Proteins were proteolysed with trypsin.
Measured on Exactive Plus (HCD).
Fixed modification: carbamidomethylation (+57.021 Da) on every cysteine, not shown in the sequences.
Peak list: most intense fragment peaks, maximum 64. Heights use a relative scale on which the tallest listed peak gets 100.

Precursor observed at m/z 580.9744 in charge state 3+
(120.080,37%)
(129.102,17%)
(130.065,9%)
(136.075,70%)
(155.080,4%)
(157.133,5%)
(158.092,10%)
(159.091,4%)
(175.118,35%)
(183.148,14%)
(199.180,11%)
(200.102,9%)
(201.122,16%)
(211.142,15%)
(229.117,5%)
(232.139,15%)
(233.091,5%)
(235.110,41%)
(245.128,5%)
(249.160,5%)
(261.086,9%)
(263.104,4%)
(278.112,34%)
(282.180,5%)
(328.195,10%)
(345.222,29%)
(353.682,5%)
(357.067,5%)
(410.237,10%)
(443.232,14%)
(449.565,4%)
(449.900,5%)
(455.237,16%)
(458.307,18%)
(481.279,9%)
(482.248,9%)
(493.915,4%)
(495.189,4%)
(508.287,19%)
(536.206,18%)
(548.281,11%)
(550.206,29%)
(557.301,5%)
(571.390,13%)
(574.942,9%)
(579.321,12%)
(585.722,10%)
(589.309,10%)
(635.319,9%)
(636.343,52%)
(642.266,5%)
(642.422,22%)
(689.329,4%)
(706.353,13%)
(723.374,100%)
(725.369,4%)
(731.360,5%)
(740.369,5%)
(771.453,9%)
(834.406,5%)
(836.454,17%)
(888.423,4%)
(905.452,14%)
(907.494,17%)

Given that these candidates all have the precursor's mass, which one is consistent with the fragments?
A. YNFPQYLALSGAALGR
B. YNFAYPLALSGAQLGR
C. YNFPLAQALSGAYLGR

C
Matched b and y ions stand at 4 for A, 4 for B and 14 for C.

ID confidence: firm, 99%
Ions assigned: 120.08 immonium F | 136.08 immonium Y | 158.09 y1-NH3 | 175.12 y1 | 183.15 internal-PL-CO | 200.10 internal-AQ | 201.12 internal-LS | 211.14 internal-PL | 232.14 y2 | 245.13 internal-FP | 261.09 b2-NH3 | 278.11 b2 | 282.18 internal-PLA | 328.20 y3-NH3 | 345.22 y3 | 353.68 y7-NH3²⁺ | 410.24 internal-PLAQ | 508.29 y4 | 579.32 y5 | 635.32 b5 | 636.34 y6 | 689.33 b6-NH3 | 706.35 b6 | 723.37 y7 | 834.41 b7 | 836.45 y8 | 888.42 b8-NH3 | 905.45 b8 | 907.49 y9